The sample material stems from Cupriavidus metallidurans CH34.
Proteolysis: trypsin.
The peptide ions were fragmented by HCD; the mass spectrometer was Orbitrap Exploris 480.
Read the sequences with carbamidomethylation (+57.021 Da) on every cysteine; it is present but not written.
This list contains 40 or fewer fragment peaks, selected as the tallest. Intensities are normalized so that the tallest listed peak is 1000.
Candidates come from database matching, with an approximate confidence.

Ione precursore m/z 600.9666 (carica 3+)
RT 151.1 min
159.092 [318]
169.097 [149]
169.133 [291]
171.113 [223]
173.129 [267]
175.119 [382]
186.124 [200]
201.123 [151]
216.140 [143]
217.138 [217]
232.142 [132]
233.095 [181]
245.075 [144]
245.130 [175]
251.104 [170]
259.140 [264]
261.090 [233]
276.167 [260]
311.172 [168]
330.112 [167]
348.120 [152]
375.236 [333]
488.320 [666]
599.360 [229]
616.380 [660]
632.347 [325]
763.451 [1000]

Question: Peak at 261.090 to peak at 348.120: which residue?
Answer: Observed difference: 87.030. Matching residue: serine (S). Residue mass: 87.032.

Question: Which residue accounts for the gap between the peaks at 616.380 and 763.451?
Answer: The two peaks differ by 147.071; this matches phenylalanine (F), residue mass 147.068.

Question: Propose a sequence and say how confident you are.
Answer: MESYVADELFQLVTR, probability 99%

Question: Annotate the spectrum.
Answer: y1 at 175.119; y2 at 276.167; y3 at 375.236; y4 at 488.320; y5 at 616.380; y6 at 763.451; b2 at 261.090; b3 at 348.120; y2-17 at 259.140; b3-18 at 330.112; a2 at 233.095; internal VA at 171.113; internal VT-28 at 173.129; internal VT at 201.123; internal DE at 245.075; internal SY at 251.104

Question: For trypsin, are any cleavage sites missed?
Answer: None were missed.

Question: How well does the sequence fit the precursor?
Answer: The computed m/z is 600.9661; the error is therefore +0.9 ppm.

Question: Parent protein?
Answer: S-formylglutathione hydrolase (frmC, Q1LDX9), residues 121 to 135.

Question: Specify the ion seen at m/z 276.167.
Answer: The peak at m/z 276.167 is the ion y2, which here means the last 2 residues (TR), charge 1+.